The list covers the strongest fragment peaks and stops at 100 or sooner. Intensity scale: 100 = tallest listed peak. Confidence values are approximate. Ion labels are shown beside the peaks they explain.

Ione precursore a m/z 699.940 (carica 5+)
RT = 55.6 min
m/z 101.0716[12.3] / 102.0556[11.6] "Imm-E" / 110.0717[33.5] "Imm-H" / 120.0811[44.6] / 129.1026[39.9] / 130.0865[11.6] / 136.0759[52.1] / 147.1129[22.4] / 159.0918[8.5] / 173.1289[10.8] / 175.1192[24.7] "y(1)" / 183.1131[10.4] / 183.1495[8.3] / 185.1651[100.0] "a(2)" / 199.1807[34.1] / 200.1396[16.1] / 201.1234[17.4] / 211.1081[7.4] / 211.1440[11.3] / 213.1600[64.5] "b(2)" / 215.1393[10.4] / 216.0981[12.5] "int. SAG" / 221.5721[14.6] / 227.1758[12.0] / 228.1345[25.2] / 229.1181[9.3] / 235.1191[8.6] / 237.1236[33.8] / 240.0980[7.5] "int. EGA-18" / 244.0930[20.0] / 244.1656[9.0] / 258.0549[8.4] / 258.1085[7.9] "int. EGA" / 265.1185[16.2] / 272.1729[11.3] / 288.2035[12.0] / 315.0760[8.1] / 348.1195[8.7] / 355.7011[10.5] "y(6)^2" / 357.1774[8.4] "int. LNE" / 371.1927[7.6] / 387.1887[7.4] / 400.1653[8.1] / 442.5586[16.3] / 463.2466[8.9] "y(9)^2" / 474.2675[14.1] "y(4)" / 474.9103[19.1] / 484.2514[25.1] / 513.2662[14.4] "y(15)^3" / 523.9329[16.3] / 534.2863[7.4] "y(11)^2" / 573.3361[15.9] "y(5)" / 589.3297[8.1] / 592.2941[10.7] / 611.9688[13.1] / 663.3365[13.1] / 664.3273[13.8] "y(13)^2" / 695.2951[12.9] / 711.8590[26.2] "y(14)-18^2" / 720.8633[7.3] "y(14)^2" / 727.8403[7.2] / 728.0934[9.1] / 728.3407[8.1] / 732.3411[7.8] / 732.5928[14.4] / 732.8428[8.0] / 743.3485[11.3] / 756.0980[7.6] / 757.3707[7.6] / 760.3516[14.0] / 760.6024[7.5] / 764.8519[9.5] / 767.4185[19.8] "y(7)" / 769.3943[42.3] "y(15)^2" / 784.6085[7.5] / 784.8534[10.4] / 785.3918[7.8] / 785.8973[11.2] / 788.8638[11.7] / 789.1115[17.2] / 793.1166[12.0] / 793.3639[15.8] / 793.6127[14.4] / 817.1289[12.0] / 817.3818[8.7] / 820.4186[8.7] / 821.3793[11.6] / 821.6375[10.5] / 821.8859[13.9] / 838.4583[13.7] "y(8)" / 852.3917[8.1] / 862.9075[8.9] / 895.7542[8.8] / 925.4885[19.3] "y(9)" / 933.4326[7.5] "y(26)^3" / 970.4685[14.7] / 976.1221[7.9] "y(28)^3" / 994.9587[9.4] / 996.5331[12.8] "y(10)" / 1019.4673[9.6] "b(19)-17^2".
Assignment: VLLNEGANIEDHNENGHTPLMEAASAGHVEVAR with an M+1 precursor 65% or VLLNEGANIEDHNEN[Deamidated]GHTPLMEAASAGHVEVAR 15%

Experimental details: Sampled organism(s): Homo sapiens. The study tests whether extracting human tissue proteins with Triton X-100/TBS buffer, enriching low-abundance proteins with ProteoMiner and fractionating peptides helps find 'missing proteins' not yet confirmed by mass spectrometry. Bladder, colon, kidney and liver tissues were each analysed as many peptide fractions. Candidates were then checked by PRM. Conditions of this sample: material: kidney tissue; method: LC-MS/MS, Q Exactive HF. Cleavage enzyme: trypsin. Fragmentation mode: HCD.